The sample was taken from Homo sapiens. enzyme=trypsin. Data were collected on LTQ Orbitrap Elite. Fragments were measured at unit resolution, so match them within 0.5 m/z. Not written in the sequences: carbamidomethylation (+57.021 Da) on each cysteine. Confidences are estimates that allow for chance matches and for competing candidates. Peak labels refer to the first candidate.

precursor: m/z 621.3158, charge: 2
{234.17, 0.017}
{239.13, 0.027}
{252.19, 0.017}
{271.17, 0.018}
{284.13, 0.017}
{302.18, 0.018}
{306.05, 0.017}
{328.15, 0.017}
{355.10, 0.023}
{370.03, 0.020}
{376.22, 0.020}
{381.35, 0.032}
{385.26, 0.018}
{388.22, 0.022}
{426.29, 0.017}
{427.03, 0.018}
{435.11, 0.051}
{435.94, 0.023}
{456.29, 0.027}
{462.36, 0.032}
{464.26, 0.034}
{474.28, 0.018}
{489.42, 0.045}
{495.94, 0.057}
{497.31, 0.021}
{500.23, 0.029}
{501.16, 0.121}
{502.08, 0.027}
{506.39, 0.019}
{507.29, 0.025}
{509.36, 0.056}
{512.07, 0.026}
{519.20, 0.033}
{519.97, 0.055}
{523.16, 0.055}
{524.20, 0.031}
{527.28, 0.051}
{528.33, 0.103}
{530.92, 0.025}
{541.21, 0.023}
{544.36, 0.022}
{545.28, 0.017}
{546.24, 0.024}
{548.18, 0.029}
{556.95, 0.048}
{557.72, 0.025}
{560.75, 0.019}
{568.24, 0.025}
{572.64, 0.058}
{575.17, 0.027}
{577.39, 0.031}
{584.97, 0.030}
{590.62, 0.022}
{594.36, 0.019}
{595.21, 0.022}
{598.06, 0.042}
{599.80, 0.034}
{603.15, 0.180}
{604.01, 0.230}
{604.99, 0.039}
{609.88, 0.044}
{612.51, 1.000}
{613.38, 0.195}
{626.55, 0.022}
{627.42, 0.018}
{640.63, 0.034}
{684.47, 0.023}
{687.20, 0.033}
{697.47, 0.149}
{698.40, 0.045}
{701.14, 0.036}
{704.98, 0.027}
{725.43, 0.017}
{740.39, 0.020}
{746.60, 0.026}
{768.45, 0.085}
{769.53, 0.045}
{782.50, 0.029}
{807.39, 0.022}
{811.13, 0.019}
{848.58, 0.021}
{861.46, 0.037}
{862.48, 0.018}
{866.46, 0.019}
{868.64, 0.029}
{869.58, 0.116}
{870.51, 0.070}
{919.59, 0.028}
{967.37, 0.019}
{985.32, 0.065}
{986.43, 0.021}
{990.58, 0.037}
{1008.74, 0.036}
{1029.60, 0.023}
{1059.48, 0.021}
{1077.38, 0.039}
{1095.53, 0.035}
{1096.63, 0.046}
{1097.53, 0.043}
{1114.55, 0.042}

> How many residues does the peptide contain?
The peptide is 12 residues long.

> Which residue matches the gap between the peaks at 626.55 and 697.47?
With a residue mass of 71.04, alanine (A) matches the gap of 70.92.

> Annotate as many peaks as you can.
p-18^2	612.51
y7	697.47
y9	869.58
y10^2 or b5-17	528.33
y8	768.45
y9 M+1	870.51
b5-18	527.28
y8 M+1	769.53
y7 M+1	698.40
y5	489.42
b10-18	990.58
b9-18	919.59
b4-18	456.29
y6	626.55
y4	376.22

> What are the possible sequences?
EGWTAAHIAASK
Posterior probability: 99%

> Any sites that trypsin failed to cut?
Missed sites: 0.

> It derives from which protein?
Cortactin-binding protein 2 (CTTNBP2, Q8WZ74), residues 912 to 923.